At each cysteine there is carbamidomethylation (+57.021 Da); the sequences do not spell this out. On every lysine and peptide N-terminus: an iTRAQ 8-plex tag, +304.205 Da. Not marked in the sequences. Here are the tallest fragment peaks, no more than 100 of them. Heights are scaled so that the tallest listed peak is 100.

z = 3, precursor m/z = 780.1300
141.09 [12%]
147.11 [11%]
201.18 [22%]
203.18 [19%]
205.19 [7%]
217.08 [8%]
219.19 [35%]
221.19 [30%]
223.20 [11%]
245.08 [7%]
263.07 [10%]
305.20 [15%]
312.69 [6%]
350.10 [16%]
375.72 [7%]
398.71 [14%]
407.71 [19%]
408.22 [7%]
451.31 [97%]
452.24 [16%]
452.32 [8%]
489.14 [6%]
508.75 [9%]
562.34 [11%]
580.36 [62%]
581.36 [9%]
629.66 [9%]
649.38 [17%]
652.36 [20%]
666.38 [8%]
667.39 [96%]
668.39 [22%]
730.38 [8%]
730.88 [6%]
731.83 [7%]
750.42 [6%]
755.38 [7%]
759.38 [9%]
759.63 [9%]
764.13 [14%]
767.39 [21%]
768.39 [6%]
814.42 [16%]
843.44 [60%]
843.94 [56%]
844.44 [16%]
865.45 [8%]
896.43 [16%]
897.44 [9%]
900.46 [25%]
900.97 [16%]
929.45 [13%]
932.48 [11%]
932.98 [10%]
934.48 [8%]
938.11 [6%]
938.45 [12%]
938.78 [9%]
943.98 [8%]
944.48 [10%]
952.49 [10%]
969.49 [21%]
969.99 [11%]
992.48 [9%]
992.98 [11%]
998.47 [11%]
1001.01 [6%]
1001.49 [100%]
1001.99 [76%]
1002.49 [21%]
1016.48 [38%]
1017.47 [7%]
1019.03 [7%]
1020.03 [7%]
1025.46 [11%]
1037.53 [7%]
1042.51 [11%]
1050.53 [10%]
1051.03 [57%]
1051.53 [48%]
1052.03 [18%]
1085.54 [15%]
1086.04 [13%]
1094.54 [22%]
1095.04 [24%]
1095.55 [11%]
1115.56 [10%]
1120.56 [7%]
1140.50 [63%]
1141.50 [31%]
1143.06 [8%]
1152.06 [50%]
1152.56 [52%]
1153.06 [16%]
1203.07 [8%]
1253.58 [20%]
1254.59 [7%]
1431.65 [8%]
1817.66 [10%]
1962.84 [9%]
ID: AYNKLGYRALEK, probability 0.99
Modified residues: only the fixed ones; Molecular formula: C86[13C]21H176N27[15N]3O27; Theoretical neutral mass: 2337.3937 Da; Mass error: -10.9 ppm; Explained intensity: 22%; Backbone bonds with an ion: 6 of 11; Residues the ladder does not order: A1-Y2, G6-L10
Fragment matches: y1 at 451.31; y1 M+1 at 452.24; y2 at 580.36; y2 M+1 at 581.36; b9-H2O++ at 814.42; y9++ at 843.44; y10++ at 900.46; b11++ at 944.48; b4 at 1085.54; y7 at 1140.50; y7 M+1 at 1141.50; y8 at 1253.58; y8 M+1 at 1254.59

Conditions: Sampled organism(s): Phaeodactylum tricornutum. The experiment used LTQ Orbitrap Velos as its mass spectrometer. Low-resolution MS/MS; allow 0.5 m/z on fragment masses.